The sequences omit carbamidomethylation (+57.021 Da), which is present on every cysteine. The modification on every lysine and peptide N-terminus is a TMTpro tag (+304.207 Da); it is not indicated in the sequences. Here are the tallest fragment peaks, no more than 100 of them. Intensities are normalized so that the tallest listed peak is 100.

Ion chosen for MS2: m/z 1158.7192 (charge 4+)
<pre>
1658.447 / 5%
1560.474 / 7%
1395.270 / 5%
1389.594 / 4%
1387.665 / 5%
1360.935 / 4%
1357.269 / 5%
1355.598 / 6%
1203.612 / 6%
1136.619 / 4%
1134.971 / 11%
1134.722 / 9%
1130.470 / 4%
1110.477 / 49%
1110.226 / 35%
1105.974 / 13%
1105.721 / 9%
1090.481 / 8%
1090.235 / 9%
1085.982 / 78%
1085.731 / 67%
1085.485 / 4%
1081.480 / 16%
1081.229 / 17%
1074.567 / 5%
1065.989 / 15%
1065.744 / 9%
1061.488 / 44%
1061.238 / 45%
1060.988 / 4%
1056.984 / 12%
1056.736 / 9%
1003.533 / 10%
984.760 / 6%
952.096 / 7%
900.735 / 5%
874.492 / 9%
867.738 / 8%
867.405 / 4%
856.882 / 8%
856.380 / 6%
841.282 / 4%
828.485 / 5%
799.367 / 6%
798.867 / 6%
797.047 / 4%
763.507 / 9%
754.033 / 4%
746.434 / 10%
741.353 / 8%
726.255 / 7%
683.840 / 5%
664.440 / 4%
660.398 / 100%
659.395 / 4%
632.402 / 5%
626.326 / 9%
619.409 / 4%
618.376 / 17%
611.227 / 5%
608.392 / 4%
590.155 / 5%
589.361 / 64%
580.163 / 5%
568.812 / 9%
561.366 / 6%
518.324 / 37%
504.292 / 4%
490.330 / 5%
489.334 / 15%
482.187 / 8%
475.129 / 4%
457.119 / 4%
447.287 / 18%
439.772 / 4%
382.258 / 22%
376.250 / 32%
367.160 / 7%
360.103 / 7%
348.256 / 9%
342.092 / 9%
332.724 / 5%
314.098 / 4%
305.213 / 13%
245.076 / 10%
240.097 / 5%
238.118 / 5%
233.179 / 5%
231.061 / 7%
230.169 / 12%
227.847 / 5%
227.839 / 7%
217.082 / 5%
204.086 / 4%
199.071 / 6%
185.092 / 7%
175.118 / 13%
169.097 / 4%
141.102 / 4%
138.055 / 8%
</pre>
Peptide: ALEQQEAES[Phospho]DS[Phospho]S[Phospho]DT[Phospho]EEKDDDDDDEEDVGKR
Chance of being right: 90%
Modifications: phosphorylation on S9, phosphorylation on S11, phosphorylation on S12 and phosphorylation on T14
Calculated monoisotopic mass: 4630.8381 Da
Share of listed intensity explained: 21%
Bonds covered: 19 of 29
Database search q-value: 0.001
Species: Homo sapiens
Residues the ladder does not order: S9-D18, G28-K29
Peak labels: 175.12 [y1+], 664.44 [y3+], 332.72 [y3++], 763.51 [y4+], 382.26 [y4++], 439.77 [y5++], 504.29 [y6++], 1136.62 [y7+], 568.81 [y7++], 626.33 [y8++], 683.84 [y9++], 741.35 [y10++], 798.87 [y11++], 856.38 [y12++], 376.25 [b1+], 489.33 [b2+], 618.38 [b3+], 746.43 [b4+], 874.49 [b5+], 1003.53 [b6+], 1074.57 [b7+], 1203.61 [b8+], 1387.67 [b10-H3PO4+], 348.26 [a1+], 305.21 [cleaved tag], 799.37 [y11++ iso1], 856.88 [y12++ iso1]

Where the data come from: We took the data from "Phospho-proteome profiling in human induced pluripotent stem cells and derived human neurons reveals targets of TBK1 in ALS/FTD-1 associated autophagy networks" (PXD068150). Organism: Homo sapiens. The sample: method: TMTpro 18-plex, Orbitrap HCD MS2. Cleavage enzyme: trypsin. Fragmentation by HCD.